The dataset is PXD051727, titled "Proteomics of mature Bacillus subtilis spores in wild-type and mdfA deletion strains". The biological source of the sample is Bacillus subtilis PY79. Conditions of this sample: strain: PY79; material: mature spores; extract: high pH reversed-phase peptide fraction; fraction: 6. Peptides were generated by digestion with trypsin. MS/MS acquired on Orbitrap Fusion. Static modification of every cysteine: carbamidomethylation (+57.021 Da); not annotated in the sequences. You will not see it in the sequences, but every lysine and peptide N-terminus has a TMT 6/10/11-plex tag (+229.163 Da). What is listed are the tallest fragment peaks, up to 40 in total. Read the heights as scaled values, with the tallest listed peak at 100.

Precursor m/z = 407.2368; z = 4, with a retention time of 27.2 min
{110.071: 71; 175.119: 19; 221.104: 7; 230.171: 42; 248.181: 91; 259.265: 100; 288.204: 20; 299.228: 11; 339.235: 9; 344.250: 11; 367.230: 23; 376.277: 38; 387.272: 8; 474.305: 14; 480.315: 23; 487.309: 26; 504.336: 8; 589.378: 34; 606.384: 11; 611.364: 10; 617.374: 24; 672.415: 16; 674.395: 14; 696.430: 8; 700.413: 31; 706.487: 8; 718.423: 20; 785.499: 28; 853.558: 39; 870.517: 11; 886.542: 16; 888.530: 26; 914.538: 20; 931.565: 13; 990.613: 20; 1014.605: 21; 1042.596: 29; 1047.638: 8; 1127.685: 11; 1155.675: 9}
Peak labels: 110.071 (Imm-H) | 230.171 (cleaved tag) | 339.235 (a1) | 367.230 (b1) | 376.277 (y1) | 480.315 (b2) | 487.309 (y2-NH3) | 504.336 (y2) | 589.378 (a3) | 617.374 (b3) | 700.413 (b4-H2O) | 718.423 (b4) | 870.517 (b6-H2O) | 888.530 (b6)
Leading candidate: HLHTLGAM(+31.99)QK
Match confidence: probable, 90%
PTMs: dioxidation on M8; Formula: C65[13C]8H122N18[15N]2O19S; Calculated monoisotopic mass: 1624.9125 Da; Precursor mass error: +3.4 ppm; Intensity explained: 41%; Bond coverage: 7 of 9; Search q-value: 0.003; Species: Bacillus subtilis